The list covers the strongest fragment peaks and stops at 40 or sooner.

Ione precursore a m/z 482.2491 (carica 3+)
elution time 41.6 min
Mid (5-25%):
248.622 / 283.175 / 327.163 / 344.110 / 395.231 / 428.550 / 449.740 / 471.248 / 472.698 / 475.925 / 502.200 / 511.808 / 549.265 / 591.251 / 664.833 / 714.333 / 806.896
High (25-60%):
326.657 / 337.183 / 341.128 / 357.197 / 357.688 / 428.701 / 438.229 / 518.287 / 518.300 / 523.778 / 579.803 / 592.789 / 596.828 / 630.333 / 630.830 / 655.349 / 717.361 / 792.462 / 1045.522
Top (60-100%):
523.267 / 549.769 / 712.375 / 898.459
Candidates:
- ANTIFWGHELTR, probability 0.99
Mods: none
Calculated monoisotopic mass: 1443.7259 Da
Bond coverage: 7 of 11
Taxon: Candidatus Lokiarchaeum
Measured neutral mass: 1443.725 Da
Residues the ladder does not order: A1-N2, E9-R12
Matched peaks: y6 = 712.375, y8++ = 523.267, y7 = 898.459, y8 = 1045.522, y9++ = 579.803, y10++ 13C = 630.830, y4 = 518.287, y5 = 655.349, y10++ = 630.333

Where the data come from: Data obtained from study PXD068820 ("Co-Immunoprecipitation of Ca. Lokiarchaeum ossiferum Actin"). The sample was taken from Candidatus Lokiarchaeum ossiferum. The sample: material: formaldehyde-crosslinked cell lysate; treatment: anti-Lokiactin antibody pull-down; extract: immunoprecipitation, on-bead digest. The peptides result from digestion with trypsin. The instrument in this experiment was timsTOF HT.